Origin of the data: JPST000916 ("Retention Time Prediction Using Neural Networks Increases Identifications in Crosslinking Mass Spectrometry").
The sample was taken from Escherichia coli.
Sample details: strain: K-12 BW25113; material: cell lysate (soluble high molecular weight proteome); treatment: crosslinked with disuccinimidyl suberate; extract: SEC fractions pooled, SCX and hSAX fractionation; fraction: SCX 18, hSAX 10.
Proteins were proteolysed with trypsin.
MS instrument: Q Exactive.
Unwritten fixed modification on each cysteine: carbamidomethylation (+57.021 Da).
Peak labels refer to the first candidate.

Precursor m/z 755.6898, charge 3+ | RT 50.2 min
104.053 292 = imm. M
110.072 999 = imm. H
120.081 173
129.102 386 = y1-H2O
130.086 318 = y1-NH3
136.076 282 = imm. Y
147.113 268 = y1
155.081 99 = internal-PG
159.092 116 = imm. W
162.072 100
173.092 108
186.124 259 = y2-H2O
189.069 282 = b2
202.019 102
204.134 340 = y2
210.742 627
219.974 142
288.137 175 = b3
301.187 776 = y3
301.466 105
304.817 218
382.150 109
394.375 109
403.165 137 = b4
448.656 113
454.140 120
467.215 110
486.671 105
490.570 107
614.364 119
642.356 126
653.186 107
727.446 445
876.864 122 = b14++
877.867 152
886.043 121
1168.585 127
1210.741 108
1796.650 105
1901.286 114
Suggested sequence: MGVDPWHNWEAHYEVLPGK, probability 90%
Formula: C105H145N27O28S
Calculated monoisotopic mass: 2264.0473 Da
Matched intensity: 56%
Cleavages seen: 7 of 18
Organism: Escherichia coli
Order not fixed by the main ion series: M1-G2, P5-E14, V15-L16